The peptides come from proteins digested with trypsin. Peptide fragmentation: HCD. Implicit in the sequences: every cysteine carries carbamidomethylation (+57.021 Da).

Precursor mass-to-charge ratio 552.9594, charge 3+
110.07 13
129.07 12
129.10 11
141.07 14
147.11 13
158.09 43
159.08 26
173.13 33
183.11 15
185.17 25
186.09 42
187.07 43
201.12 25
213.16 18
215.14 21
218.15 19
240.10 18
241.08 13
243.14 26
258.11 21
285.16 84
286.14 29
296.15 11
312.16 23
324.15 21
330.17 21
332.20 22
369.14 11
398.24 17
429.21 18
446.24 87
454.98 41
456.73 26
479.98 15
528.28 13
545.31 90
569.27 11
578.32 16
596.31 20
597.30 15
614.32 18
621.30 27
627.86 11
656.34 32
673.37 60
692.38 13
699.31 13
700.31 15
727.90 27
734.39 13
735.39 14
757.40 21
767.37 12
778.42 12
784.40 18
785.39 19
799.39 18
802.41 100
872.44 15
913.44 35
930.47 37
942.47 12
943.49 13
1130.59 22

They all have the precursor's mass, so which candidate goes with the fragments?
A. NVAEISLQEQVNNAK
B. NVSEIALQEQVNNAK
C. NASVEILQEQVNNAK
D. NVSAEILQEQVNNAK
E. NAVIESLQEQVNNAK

Choice E, NAVIESLQEQVNNAK. b and y ions matched: 11 for A, 9 for B, 10 for C, 9 for D and 13 for E.

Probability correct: 0.99
Fragment ions:
ion	m/z
y1-H2O	129.10
y1	147.11
a2	158.09
int VI-CO	185.17
b2	186.09
y2-NH3	201.12
int VI	213.16
int IE-CO	215.14
y2	218.15
int QE-H2O	240.10
int IE	243.14
int QE	258.11
b3	285.16
int IES-H2O	312.16
int IES	330.17
y3	332.20
b4	398.24
y4	446.24
y8-H2O(2+)	456.73
y5-NH3	528.28
y5	545.31
b6-H2O	596.31
b6-NH3	597.30
b6	614.32
y6-NH3	656.34
y6	673.37
y7-H2O	784.40
y7-NH3	785.39
y7	802.41
y8-NH3	913.44
y8	930.47
y10	1130.59